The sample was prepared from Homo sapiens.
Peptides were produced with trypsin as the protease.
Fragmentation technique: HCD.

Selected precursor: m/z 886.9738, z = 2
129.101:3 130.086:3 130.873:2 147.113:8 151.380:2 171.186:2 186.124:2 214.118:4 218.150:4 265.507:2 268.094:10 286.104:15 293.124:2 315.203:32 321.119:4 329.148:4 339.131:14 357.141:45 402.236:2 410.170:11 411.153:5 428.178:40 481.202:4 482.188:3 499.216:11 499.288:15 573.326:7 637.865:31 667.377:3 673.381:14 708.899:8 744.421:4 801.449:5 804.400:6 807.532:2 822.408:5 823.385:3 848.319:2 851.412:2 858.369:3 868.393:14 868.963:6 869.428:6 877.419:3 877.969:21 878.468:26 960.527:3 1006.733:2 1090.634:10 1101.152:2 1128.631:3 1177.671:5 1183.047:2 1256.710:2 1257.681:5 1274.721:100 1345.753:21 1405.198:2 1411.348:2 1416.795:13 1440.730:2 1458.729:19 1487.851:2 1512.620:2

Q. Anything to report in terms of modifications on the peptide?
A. Yes; acetylation on the N-terminus.

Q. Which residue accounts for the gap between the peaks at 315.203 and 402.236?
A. The gap equals 87.033 and corresponds to serine (S), which has a residue mass of 87.032.

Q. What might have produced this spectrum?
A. [Acetyl]-ENAAAPSPVRAPAPSPAK
ID confidence: probable, 90%
Also possible: none

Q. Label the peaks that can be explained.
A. y(1)-H2O at 129.101, y(1)-NH3 at 130.086, y(1) at 147.113, internal-AAA at 214.118, y(2) at 218.150, b(2)-H2O at 268.094, b(2) at 286.104, y(3) at 315.203, a(3) at 329.148, b(3)-H2O at 339.131, b(3) at 357.141, y(4) at 402.236, b(4)-H2O at 410.170, b(4)-NH3 at 411.153, b(4) at 428.178, b(5)-H2O at 481.202, b(5)-NH3 at 482.188, b(5) at 499.216, y(5) at 499.288, y(13)^2 at 637.865, y(7) at 667.377, y(14)^2 at 673.381, y(15)^2 at 708.899, y(16)^2 at 744.421, y(17)^2 at 801.449, precursor-H2O^2 at 877.969, precursor-H2O^2 iso1 at 878.468, y(11) at 1090.634, y(12) at 1177.671, y(13)-H2O at 1256.710, y(13) at 1274.721, y(14) at 1345.753, y(15) at 1416.795, b(15)-H2O at 1440.730, b(15) at 1458.729

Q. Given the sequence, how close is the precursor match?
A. Calculated m/z 886.9681 implies an error of +6.4 ppm.

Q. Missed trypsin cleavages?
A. Total missed: 1 (after R10).

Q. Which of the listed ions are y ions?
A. y1, y2, y3, y4, y5, y7, y11, y12, y13, y14, y15, y16 and y17.

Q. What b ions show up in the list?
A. b2, b3, b4, b5 and b15.